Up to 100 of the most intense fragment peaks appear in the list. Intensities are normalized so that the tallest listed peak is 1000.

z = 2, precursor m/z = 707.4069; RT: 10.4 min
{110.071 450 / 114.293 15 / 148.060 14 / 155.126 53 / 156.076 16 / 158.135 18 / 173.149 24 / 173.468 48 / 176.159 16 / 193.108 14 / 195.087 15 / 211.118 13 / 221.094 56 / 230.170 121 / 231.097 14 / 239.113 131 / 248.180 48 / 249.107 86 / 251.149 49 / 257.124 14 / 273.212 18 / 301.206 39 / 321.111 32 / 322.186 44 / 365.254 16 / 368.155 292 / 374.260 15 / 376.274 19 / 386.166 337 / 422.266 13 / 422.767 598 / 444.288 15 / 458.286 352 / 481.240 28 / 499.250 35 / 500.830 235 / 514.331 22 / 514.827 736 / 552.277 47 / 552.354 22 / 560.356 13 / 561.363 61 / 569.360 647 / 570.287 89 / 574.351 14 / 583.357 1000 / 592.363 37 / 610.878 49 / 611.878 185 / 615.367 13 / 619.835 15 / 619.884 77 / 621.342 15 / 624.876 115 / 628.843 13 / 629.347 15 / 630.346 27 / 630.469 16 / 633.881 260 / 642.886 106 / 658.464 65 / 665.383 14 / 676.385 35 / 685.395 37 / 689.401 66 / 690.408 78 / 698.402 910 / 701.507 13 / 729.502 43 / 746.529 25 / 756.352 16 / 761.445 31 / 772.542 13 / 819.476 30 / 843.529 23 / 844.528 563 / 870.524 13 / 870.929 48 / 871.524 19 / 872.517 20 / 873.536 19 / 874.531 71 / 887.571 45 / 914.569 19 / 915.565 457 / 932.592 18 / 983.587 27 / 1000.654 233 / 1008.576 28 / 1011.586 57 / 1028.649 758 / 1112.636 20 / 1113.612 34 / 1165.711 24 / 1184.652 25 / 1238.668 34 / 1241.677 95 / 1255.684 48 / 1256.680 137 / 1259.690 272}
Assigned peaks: 148.060 [y(1)], 249.107 [y(2)], 386.166 [y(3)], 499.250 [y(4)], 570.287 [y(5)], 756.352 [y(7)], 1113.612 [y(8)], 301.206 [b(1)], 658.464 [b(2)], 729.502 [b(3)], 844.528 [b(4)], 422.767 [b(4)++], 915.565 [b(5)], 458.286 [b(5)++], 1028.649 [b(6)], 514.827 [b(6)++], 1165.711 [b(7)], 583.357 [b(7)++], 633.881 [b(8)++], 231.097 [y(2)-H2O], 368.155 [y(3)-H2O], 481.240 [y(4)-H2O], 552.277 [y(5)-H2O], 574.351 [b(7)-H2O++], 624.876 [b(8)-H2O++], 273.212 [a(1)], 630.469 [a(2)], 701.507 [a(3)], 887.571 [a(5)], 1000.654 [a(6)], 698.402 [p-H2O++], 211.118 [HT-CO internal], 239.113 [HT internal], 251.149 [LH internal], 322.186 [ALH internal], 615.367 [K(+229.16)ADA internal], 110.071 [imm H], 230.170 [tag ion]
Peptide: (+229.16)-AK(+229.16)ADALHTE
Conf.: 99%
Formula: C56[13C]8H106N14[15N]2O19
Error: -2.6 ppm
Intensity explained: 71%
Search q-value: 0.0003
From protein: Protein YOP1 (CTHT_0028320, G0S7J1)
Species: Chaetomium thermophilum
Neutral mass: 1412.799 Da

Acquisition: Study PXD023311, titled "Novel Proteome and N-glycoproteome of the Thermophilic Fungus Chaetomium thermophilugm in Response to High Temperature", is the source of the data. The sample originates from Thermochaetoides thermophila. Conditions of this sample: strain: CGMCC 3.17990; material: mycelium; medium: CCM medium; time: 3 days growth; temperature: 30, 50 and 55 °C mixed in one TMT set; fraction: 11. The digestion used trypsin. Note that the data were acquired on Q Exactive Plus with HCD fragmentation.